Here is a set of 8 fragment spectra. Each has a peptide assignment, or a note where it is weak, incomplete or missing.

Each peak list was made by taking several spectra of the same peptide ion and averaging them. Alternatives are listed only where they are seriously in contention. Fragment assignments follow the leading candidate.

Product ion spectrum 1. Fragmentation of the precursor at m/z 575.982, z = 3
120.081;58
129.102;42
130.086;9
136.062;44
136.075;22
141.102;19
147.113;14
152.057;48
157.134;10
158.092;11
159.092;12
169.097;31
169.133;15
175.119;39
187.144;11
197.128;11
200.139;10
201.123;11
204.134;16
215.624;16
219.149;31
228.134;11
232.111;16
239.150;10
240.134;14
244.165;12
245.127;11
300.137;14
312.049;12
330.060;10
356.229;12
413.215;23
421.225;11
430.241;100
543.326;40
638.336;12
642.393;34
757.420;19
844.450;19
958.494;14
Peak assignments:
  175.119 y1
  430.241 y4
  215.624 y4++
  543.326 y5
  642.393 y6
  757.420 y7
  844.450 y8
  958.494 y9
  356.229 b3
  158.092 y1-NH3
  245.127 y2-NH3
  413.215 y4-NH3
  239.150 b2-H2O
  240.134 b2-NH3
  120.081 b2-H2O++
  638.336 b6-NH3
  141.102 internal PA-CO
  169.097 internal PA
  169.133 internal VP-CO
  197.128 internal VP
  200.139 internal LN-CO
  228.134 internal LN
  300.137 internal PAM
Match: QKVPAMLNSDVLPASR
Estimated probability: 0.99
Calculated monoisotopic mass: 1724.9243 Da

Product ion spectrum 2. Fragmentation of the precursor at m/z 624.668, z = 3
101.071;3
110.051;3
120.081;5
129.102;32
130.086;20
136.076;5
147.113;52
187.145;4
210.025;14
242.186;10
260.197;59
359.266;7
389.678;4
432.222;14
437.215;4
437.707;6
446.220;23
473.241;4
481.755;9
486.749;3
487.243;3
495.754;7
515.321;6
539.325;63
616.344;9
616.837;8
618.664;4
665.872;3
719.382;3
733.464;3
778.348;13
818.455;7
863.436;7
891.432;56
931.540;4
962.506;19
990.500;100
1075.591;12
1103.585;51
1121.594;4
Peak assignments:
  147.113 y1
  515.321 y5
  665.872 y12++
  863.436 b16++
  129.102 y1-H2O
  130.086 y1-NH3
  719.382 b13-NH3++
  101.071 a1
  618.664 precursor-H2O+++
Match: QGQDLM(+15.99)VQVVKDPLGTK
Estimated probability: 0.60

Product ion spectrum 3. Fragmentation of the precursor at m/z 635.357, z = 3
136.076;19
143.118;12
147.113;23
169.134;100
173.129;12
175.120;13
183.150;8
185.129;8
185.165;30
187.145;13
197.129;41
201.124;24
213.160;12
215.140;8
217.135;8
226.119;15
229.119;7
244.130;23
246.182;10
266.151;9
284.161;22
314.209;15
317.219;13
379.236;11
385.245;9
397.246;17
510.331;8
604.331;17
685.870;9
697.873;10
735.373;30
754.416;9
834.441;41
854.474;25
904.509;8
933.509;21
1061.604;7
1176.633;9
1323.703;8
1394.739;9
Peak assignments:
  147.113 y1
  246.182 y2
  317.219 y3
  604.331 y6
  735.373 y7
  834.441 y8
  933.509 y9
  1061.604 y10
  1176.633 y11
  1323.703 y12
  1394.739 y13
  697.873 y13++
  754.416 y14++
  854.474 y16++
  197.129 b2
  284.161 b3
  397.246 b4
  510.331 b5
  266.151 b3-H2O
  379.236 b4-H2O
  169.134 a2
  173.129 internal SL-CO
  185.129 internal IA
  201.124 internal SL
  244.130 internal DK
  314.209 internal SLI
  385.245 internal SLIA
Match: PVSLIAFDKVVMTADAVK
Estimated probability: 0.99
Calculated monoisotopic mass: 1903.0489 Da

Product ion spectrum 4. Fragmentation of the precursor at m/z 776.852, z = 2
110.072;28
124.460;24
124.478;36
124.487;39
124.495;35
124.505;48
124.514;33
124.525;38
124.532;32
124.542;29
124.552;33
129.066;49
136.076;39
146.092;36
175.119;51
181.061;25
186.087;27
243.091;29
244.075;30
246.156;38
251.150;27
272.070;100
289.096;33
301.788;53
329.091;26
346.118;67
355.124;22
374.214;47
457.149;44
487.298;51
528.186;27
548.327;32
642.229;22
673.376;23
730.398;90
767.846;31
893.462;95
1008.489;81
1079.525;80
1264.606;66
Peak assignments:
  175.119 y1
  246.156 y2
  374.214 y3
  487.298 y4
  673.376 y5
  730.398 y6
  893.462 y7
  1008.489 y8
  1079.525 y9
  1264.606 y11
  289.096 b2
  346.118 b3
  272.070 b2-NH3
  329.091 b3-NH3
  457.149 b4-NH3
  528.186 b5-NH3
  642.229 b6-H2O
  767.846 precursor-H2O++
  186.087 internal GQ
  136.076 immonium Y
Match: QC(+57.02)GQADYGWLQAR
Estimated probability: 0.99
Calculated monoisotopic mass: 1551.6889 Da

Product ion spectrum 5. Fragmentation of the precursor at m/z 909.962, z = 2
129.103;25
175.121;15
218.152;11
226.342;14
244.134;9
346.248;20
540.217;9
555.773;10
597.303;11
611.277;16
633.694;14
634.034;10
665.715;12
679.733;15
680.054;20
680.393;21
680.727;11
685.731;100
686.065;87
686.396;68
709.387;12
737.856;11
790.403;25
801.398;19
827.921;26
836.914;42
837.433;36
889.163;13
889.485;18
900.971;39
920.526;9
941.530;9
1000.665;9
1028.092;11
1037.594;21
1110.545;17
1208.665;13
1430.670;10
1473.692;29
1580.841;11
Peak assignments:
  218.152 y2
  346.248 y3
  709.387 y6
  1208.665 y11
  611.277 b5
  1110.545 b10
  555.773 b10++
  1473.692 b13
  801.398 b14++
  836.914 b15++
  129.103 y1-H2O
  900.971 precursor-H2O++
Match: RAMHDIIASDTFDKAK
Estimated probability: 0.90
Calculated monoisotopic mass: 1817.9094 Da

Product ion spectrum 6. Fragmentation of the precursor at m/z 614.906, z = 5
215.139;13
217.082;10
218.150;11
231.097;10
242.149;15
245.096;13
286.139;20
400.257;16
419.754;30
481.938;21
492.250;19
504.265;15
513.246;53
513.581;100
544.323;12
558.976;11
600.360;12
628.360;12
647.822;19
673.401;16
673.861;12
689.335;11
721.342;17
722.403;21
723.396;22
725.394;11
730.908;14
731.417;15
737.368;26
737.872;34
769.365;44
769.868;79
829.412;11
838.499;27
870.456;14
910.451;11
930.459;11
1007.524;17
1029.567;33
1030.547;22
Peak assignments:
  218.150 y2
  725.394 y7
  769.365 y15++
  513.246 y15+++
  737.368 y15-CH4SO++
  737.872 y15-CH4SO++ 13C
  769.868 y15++ 13C
Match: QGADIVFGSAQRFGVPM(+15.99)GYGGPHAAFFAAK
Estimated probability: 0.60

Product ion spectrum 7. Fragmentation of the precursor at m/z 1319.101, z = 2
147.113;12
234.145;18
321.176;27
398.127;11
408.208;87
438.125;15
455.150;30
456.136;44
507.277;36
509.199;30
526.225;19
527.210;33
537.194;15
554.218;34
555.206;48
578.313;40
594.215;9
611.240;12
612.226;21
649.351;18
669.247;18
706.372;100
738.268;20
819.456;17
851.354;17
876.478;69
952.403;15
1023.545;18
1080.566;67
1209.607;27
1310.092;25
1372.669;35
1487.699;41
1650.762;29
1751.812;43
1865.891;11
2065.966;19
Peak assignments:
  147.113 y1
  234.145 y2
  321.176 y3
  408.208 y4
  507.277 y5
  578.313 y6
  649.351 y7
  706.372 y8
  819.456 y9
  876.478 y10
  1023.545 y11
  1080.566 y12
  1209.607 y13
  1372.669 y14
  1487.699 y15
  1650.762 y16
  1751.812 y17
  2065.966 y21
  398.127 b4-H2O
  455.150 b5-H2O
  456.136 b5-NH3
  554.218 b6-H2O
  555.206 b6-NH3
  611.240 b7-H2O
  612.226 b7-NH3
  669.247 b8-NH3
  1310.092 precursor-H2O++
Match: QN(+0.98)GDGVGGSITYDYEGFGIGAAVSSSK
Estimated probability: 0.99
Calculated monoisotopic mass: 2636.1878 Da

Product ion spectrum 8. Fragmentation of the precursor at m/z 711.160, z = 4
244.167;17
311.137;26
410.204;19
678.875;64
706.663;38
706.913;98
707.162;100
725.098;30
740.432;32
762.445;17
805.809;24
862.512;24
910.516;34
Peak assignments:
  244.167 y2
  740.432 y7
  762.445 y14++
  910.516 y17++
  725.098 y20+++
  805.809 y22+++
  862.512 y24+++
  311.137 b3-NH3
  410.204 b4-NH3
  706.663 precursor-H2O++++
  706.913 precursor-NH3++++
  707.162 precursor-NH3++++ 13C
Match: QQAVIEPKKPQATVKTEPKPVAQTPK
Estimated probability: 0.90
Calculated monoisotopic mass: 2840.6124 Da

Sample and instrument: Sample species: Escherichia coli. Precursors were fragmented using HCD.